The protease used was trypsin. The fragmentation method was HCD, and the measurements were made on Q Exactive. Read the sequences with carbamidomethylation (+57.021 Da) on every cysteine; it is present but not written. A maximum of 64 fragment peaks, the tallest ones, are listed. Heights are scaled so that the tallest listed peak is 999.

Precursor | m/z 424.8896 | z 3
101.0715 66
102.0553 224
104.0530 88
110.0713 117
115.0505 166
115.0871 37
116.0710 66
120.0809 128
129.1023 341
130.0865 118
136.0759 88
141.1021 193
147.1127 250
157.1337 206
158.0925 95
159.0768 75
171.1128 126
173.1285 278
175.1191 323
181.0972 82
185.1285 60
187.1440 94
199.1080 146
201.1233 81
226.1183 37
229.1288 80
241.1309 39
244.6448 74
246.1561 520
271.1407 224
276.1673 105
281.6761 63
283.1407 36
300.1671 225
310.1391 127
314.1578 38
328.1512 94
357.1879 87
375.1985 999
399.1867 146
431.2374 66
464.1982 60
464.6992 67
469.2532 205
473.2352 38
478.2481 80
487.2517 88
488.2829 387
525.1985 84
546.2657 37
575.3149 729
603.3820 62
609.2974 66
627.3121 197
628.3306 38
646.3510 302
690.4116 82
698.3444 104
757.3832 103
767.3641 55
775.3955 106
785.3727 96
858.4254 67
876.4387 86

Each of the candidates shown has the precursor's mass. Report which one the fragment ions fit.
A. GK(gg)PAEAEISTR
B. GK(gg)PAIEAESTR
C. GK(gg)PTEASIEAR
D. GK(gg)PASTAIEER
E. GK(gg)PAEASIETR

C.

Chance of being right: 0.99
Assigned peaks: 102.06 immonium E, 158.09 y1-NH3, 159.08 internal AS, 171.11 internal PT-CO, 173.13 internal SI-CO, 175.12 y1, 181.10 internal PT-H2O, 199.11 internal PT, 201.12 internal SI, 229.13 y2-NH3, 244.64 y4++, 246.16 y2, 283.14 b2-NH3, 300.17 b2, 310.14 internal PTE-H2O, 314.16 b5++, 328.15 internal PTE, 357.19 y3-H2O, 375.20 y3, 399.19 internal PTEA, 478.25 y9-H2O++, 487.25 y9++, 488.28 y4, 575.31 y5, 609.30 b5-H2O, 627.31 b5, 646.35 y6, 698.34 b6, 757.38 y7-H2O, 767.36 b7-H2O, 775.40 y7, 785.37 b7, 858.43 y8-H2O, 876.44 y8